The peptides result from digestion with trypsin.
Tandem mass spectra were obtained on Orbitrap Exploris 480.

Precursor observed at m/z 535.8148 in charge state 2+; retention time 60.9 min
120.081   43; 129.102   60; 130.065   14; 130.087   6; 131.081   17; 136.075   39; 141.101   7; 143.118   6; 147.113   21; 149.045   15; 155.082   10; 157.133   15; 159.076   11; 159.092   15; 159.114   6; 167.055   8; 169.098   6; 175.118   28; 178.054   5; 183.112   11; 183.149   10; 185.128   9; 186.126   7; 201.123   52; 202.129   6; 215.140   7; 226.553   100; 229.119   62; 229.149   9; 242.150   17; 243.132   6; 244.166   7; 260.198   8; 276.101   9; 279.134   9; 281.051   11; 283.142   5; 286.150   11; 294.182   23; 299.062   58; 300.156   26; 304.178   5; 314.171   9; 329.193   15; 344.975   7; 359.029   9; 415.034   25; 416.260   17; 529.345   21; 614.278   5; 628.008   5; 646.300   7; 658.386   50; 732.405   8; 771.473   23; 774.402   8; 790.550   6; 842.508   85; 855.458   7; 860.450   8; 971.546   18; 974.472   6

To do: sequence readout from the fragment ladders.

Precursor record: m/z 535.8148 | charge 2+ | neutral mass 1069.615 Da.

y fragments, read from the C-terminus, starting with one water and one proton (19.018):
y1 175.118: +156.100 = R
y3 416.260: +241.142 = a gap consistent with L/I + Q
y4 529.345: +113.085 = L/I
y5 658.386: +129.041 = E
y6 771.473: +113.087 = L/I
y7 842.508: +71.035 = A
y8 971.546: +129.038 = E
From the last y ion to the whole peptide (MH+): 99.08 = V

Take a proton (1.007) as the start and read the b series from the N-terminus:
b2 229.119: +228.112 = a gap consistent with D + L/I, or E + V, or M + P
b3 300.156: +71.037 = A

These steps get as far as VEALEL(241.142 Da)R, leaving the gaps open. Each L may be isoleucine.

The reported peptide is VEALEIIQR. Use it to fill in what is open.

IQ accounts for the 241.142 gap (calc. 241.143).
Whole peptide: calculated 1069.613 Da, measured 1069.615.

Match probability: 99%
Peak annotations: 175.118 y1, 416.260 y3, 529.345 y4, 658.386 y5, 771.473 y6, 842.508 y7, 971.546 y8, 229.119 b2, 300.156 b3, 286.150 y2-NH3, 201.123 a2, 314.171 internal EAL